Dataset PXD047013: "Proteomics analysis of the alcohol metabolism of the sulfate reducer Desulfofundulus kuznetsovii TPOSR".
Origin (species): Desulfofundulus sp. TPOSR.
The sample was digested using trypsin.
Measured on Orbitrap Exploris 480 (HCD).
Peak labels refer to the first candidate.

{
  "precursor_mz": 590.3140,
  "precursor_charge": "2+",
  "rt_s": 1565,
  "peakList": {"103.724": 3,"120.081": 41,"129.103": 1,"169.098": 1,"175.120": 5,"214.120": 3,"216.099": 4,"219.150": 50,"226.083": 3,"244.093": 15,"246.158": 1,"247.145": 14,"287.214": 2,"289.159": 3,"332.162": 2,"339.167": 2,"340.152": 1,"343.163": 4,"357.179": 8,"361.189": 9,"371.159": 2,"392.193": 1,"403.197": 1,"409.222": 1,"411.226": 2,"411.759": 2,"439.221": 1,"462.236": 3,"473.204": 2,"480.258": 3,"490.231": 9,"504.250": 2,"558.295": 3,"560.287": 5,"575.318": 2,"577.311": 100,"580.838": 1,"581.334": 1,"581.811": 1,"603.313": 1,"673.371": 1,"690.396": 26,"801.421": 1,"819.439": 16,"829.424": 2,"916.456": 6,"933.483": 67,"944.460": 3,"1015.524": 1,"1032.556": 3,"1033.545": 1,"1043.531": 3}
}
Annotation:
175.120  y1 +R
246.158  y2 +A
409.222  y3 +Y
480.258  y4 +A
577.311  y5 +P
289.159  y5^2+
690.396  y6 +L
819.439  y7 +E
933.483  y8 +N
1032.556  y9 +V
247.145  b2 +FV
361.189  b3 +N
490.231  b4 +E
603.313  b5 +L
392.193  y3-NH3
560.287  y5-NH3
673.371  y6-NH3
1015.524  y9-NH3
473.204  b4-NH3
916.456  b8-H2O
219.150  a2
462.236  a4
575.318  a5
169.098  int(PA)
214.120  int(VN)
216.099  int(NE-CO)
226.083  int(NE-H2O)
244.093  int(NE)
332.162  int(PAY)
339.167  int(NEL-H2O)
343.163  int(VNE)
357.179  int(NEL)
403.197  int(PAYA)
411.226  int(ELPA)
120.081  F immonium
Call: FVNELPAYAR
Reliability: confident
Mods: none; Elemental formula: C55H82N14O15; Calculated monoisotopic mass: 1178.6084 Da; Error: +4.3 ppm; Bond coverage: 9 of 9; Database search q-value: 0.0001; From protein: ATP-binding protein (SAMN02745219_01082, A0A1M6E0A6); Residues: 884-893; Precursor neutral mass: 1178.613 Da; Residues the ladder does not order: none